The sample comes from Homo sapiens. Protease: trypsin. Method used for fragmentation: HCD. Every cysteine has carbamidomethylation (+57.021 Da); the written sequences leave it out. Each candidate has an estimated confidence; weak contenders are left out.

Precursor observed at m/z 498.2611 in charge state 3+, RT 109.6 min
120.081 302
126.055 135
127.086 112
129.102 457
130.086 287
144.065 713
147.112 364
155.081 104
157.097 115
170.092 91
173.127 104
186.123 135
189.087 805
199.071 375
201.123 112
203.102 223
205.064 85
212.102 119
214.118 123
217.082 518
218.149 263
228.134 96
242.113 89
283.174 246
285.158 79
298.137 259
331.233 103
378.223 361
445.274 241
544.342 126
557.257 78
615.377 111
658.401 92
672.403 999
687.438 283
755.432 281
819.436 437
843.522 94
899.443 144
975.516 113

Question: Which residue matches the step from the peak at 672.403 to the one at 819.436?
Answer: Measured gap 147.033 versus residue mass 147.035: a match to methionine (M) with oxidation.

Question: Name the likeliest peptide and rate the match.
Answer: DTVTTGVM[Oxidation]GAVNLAK
Chance of being right: 0.99

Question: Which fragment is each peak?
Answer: 147.112 is y1, 218.149 is y2, 331.233 is y3, 445.274 is y4, 544.342 is y5, 615.377 is y6, 672.403 is y7, 819.436 is y8, 975.516 is y10, 217.082 is b2, 129.102 is y1-H2O, 130.086 is y1-NH3, 201.123 is y2-NH3, 199.071 is b2-H2O, 298.137 is b3-H2O, 557.257 is b6-H2O, 189.087 is a2, 157.097 is int GV, 186.123 is int VN-CO, 203.102 is int TT, 205.064 is int M[Oxidation]G, 214.118 is int VN, 228.134 is int NL

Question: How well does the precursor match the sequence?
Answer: Since the calculated m/z is 498.2607, the error works out to +0.8 ppm.

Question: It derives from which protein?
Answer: Perilipin-4 (PLIN4, Q96Q06), residues 203 to 217.